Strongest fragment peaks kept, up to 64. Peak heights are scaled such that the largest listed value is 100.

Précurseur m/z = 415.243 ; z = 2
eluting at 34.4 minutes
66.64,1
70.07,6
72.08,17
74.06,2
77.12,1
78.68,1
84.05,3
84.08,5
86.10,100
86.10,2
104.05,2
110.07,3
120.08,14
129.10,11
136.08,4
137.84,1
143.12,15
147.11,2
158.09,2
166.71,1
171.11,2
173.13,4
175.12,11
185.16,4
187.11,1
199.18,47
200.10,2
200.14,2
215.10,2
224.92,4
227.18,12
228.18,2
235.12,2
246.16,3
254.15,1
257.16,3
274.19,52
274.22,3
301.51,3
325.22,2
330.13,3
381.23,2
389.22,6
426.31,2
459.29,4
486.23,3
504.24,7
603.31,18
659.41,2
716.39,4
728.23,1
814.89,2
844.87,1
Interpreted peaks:
72.08  immonium V
86.10  immonium L/I
158.09  y_1-NH3+
175.12  y_1+
187.11  internal VD-CO
199.18  a_2+
215.10  internal VD
227.18  b_2+
257.16  y_2-NH3+
274.19  y_2+
389.22  y_3+
486.23  y_4-H2O+
504.24  y_4+
603.31  y_5+
716.39  y_6+
Possible identities:
  LLVDDVR (prob. 50%)
  ILVDDVR (prob. 50%)
Mass alone cannot separate the I and L versions.
Observed mass: 828.471 Da

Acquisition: Sample: Streptomyces peucetius subsp. caesius. enzyme=trypsin. Run on Q Exactive HF, fragmented with HCD.